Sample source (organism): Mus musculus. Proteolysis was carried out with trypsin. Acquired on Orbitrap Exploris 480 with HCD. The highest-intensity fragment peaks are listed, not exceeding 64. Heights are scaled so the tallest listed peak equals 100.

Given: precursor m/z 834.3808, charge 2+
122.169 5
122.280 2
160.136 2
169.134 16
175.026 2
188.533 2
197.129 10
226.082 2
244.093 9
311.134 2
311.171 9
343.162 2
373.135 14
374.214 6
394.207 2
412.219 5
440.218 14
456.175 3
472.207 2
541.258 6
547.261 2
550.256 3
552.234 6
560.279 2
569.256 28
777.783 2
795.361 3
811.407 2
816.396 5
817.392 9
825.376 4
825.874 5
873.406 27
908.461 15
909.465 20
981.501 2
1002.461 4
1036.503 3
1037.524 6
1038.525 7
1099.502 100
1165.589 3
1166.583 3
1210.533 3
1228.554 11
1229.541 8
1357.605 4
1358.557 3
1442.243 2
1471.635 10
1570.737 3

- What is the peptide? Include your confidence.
  PVNEEPEPSEADAAGR (firm)

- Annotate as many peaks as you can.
  169.13 is a_2, 197.13 is b_2, 226.08 is internal NE-H2O, 244.09 is internal NE, 311.17 is b_3, 343.16 is internal VNE, 373.14 is internal NEE, 374.21 is y_4, 412.22 is a_4, 440.22 is b_4, 472.21 is y_5-NH3, 541.26 is y_11-H2O(2+), 550.26 is y_11(2+), 552.23 is b_5-NH3, 560.28 is y_6, 569.26 is b_5, 795.36 is b_7, 825.38 is parent-H2O(2+), 825.87 is parent-NH3(2+), 873.41 is y_9, 1002.46 is y_10, 1099.50 is y_11, 1210.53 is y_12-H2O, 1228.55 is y_12, 1357.61 is y_13, 1471.64 is y_14